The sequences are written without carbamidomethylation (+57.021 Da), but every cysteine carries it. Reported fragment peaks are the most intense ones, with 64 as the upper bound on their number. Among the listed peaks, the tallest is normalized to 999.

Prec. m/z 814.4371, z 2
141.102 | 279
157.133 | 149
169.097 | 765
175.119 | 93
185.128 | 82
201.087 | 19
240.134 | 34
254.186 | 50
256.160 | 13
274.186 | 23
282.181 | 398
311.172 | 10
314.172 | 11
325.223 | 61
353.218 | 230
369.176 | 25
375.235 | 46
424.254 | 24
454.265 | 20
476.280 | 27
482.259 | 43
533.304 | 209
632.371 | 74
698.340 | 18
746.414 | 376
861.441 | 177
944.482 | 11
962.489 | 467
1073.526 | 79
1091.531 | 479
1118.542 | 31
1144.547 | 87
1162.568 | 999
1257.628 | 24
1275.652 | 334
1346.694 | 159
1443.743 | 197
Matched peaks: 175.12: y1 +R, 1275.65: y11, 1346.69: y12 +A, 1443.74: y13 +P, 185.13: b2 +LA, 282.18: b3 +P, 353.22: b4 +A, 482.26: b5 +E, 1257.63: y11-18, 157.13: a2, 254.19: a3, 325.22: a4, 454.27: a5, 240.13: int APA, 369.18: int APAE
Candidate peptides:
1) LAPAEVSTVIVDEER - toss-up

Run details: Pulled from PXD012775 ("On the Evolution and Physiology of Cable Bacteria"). The sample originates from Candidatus Electronema. The sample: material: freshwater sediment enrichment lysate. Proteins were cut into peptides with trypsin. The instrument was Q Exactive. Where isotope peaks gave a fragment's charge, it was converted to its singly charged m/z.